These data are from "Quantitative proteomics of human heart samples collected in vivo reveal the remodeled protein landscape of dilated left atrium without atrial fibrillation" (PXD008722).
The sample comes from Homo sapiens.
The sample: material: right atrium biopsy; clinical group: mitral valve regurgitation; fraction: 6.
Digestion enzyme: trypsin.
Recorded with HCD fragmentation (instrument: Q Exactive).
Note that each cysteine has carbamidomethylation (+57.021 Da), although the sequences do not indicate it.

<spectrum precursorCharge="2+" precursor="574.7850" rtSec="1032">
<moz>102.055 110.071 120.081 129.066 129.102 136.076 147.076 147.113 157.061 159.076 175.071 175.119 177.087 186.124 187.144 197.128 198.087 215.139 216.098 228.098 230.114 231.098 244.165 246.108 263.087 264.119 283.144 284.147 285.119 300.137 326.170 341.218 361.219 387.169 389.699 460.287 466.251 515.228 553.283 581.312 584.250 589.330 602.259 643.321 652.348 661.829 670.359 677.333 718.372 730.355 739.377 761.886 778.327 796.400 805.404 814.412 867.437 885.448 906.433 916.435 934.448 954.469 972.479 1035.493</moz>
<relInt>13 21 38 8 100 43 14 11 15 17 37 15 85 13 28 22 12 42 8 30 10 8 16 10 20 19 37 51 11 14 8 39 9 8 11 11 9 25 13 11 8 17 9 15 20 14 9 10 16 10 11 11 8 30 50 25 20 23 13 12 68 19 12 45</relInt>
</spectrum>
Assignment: ELKPMASGASSA
Reliability: 99%
Next best: n/a
Modified residues: none
Chemical formula: C47H81N13O18S
Calculated mass: 1147.5543 Da
Precursor error: +1.0 ppm
Cleavages seen: 5 of 11
Protein: Choline transporter-like protein 1 (SLC44A1, Q8WWI5)
Residues: 646-657
Organism: Homo sapiens
Fragment annotation: 102.055 = a(1); 159.076 = y(2)-H2O; 177.087 = y(2); 198.087 = int. ASG-H2O; 215.139 = a(2); 216.098 = int. ASG; 246.108 = y(3)-H2O; 264.119 = y(3); 300.137 = int. PMA; 387.169 = int. PMAS; 515.228 = int. PMASGA; 581.312 = b(5)-H2O; 652.348 = b(6)-H2O; 670.359 = b(6); 739.377 = b(7)-H2O; 796.400 = b(8)-H2O; 814.412 = b(8); 867.437 = b(9)-H2O; 885.448 = b(9); 906.433 = y(10); 954.469 = b(10)-H2O; 972.479 = b(10)